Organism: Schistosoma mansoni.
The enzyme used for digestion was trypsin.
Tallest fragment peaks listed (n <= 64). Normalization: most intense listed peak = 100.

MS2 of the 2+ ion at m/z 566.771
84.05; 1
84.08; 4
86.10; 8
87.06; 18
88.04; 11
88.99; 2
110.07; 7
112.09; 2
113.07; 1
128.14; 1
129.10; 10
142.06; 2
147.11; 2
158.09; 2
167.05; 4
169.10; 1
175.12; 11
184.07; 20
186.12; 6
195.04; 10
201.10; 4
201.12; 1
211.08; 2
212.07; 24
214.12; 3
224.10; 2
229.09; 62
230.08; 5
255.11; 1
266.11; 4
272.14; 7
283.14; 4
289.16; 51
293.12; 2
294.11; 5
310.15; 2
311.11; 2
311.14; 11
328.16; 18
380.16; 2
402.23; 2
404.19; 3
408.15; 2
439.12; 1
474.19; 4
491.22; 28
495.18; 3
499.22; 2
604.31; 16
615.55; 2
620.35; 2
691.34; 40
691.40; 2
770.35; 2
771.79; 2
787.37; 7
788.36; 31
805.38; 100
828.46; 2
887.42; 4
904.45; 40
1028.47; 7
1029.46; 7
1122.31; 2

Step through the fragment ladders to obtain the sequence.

The precursor ion at m/z 566.771 carries charge 2+, so its neutral mass is 1131.527 Da.

With water plus a proton (19.018) as the starting point, the y ladder from the C-terminus reads:
y1 175.12: +156.10 = R
y2 289.16: +114.04 = N
y3 404.19: +115.03 = D
y4 491.22: +87.03 = S
y5 604.31: +113.09 = L/I
y6 691.34: +87.03 = S
y7 805.38: +114.04 = N
y8 904.45: +99.07 = V
Last y ion to MH+: 228.08 = a gap that fits M + P, or N + N (order open)

We read the b series from the N-terminus, starting from a proton (1.007):
b2 229.09: +228.08 = a gap that fits M + P, or N + N (order open)
b3 328.16: +99.07 = V

Result: [gap 228.08]VNSLSDNR, incomplete where a mass is shown. L stands for leucine or isoleucine, which have the same mass.

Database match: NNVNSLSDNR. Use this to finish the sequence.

228.08 Da is NN, whose residues add up to 228.086.
The whole peptide comes to 1131.527 Da, against 1131.527 measured.

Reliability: 0.99
Annotation: 175.12 is y1 +R | 289.16 is y2 +N | 404.19 is y3 +D | 491.22 is y4 +S | 604.31 is y5 +L | 691.34 is y6 +S | 805.38 is y7 +N | 904.45 is y8 +V | 229.09 is b2 +NN | 328.16 is b3 +V | 158.09 is y1-NH3 | 272.14 is y2-NH3 | 474.19 is y4-NH3 | 787.37 is y7-H2O | 788.36 is y7-NH3 | 887.42 is y8-NH3 | 211.08 is b2-H2O | 212.07 is b2-NH3 | 310.15 is b3-H2O | 311.14 is b3-NH3 | 87.06 is a1 | 201.10 is a2 | 186.12 is int. NV-CO | 201.12 is int. SL | 214.12 is int. NV | 86.10 is imm(L/I) | 88.04 is imm(D) | 112.09 is imm(R-NH3)